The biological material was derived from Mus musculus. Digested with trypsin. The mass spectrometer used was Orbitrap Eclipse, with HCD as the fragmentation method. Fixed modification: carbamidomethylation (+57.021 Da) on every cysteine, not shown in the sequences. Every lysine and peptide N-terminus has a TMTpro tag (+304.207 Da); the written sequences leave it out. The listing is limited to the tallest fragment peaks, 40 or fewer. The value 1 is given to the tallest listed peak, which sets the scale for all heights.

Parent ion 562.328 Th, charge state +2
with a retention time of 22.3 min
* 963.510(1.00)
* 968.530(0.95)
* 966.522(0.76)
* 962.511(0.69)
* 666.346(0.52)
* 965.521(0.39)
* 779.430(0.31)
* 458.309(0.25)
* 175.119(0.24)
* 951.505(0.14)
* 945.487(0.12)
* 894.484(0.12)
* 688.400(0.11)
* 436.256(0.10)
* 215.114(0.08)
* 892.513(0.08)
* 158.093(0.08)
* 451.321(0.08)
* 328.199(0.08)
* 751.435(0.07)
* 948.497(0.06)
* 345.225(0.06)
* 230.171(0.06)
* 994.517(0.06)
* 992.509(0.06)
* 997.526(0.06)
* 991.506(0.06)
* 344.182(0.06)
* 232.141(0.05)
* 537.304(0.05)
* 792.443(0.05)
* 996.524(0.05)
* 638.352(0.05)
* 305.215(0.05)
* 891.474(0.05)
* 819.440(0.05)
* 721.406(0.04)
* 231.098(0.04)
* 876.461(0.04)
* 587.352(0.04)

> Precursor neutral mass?
1122.641 Da. Working: subtract the proton mass 1.00728 from the m/z, then multiply by 2.

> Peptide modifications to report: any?
No modifications to list.

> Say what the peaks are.
175.119 (y1); 232.141 (y2); 345.225 (y3); 458.309 (y4); 587.352 (y5); 688.400 (y6); 436.256 (b1); 537.304 (b2); 666.346 (b3); 779.430 (b4); 892.513 (b5); 158.093 (y1-NH3); 215.114 (y2-NH3); 328.199 (y3-NH3); 638.352 (a3); 751.435 (a4); 344.182 (int TEI); 305.215 (cleaved tag)

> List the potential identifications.
MTEILGR, confident